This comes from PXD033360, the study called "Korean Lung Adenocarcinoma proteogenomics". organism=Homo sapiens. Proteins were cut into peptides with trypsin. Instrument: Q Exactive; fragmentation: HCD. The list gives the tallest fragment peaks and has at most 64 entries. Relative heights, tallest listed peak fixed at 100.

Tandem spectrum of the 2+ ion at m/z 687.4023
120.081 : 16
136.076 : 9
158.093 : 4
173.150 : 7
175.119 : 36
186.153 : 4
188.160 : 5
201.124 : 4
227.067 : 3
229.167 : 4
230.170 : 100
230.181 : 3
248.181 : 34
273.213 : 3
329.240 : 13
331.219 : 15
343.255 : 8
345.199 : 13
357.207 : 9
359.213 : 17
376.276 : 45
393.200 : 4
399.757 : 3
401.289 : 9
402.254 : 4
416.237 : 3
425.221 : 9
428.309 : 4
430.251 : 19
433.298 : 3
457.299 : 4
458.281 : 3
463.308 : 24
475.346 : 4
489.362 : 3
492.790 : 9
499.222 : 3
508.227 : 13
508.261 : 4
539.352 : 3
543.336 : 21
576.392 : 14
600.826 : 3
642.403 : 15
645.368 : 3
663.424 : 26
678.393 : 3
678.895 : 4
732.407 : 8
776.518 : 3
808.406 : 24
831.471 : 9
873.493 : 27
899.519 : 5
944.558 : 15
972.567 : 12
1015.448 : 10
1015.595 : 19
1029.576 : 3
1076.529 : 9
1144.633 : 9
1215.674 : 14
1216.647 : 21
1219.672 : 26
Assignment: [TMT6plex]-EALVSSGVLNR, probability 0.99
Modifications: a TMT 6/10/11-plex tag on the N-terminus; Elemental formula: C56[13C]4H105N16[15N]O19; Precursor error: +1.7 ppm; Share of listed intensity explained: 43%; Cleavages seen: 8 of 10; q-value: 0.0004; Protein match: Intraflagellar transport protein 52 homolog (IFT52, Q9Y366); Residues: 128-138; Protein's organism: Homo sapiens; Observed mass: 1372.790 Da; Order taken from the database: S6-G7, L9-N10
Fragment matches: 158.093 [y1-17] | 175.119 [y1] | 230.170 [intact tag] | 331.219 [a1] | 359.213 [b1] | 402.254 [a2] | 416.237 [y8^2+] | 430.251 [b2] | 543.336 [b3] | 642.403 [b4] | 645.368 [y6] | 678.393 [prec-18^2+] | 678.895 [prec-17^2+] | 732.407 [y7] | 831.471 [y8] | 873.493 [b7] | 944.558 [y9] | 972.567 [b8] | 1015.595 [y10]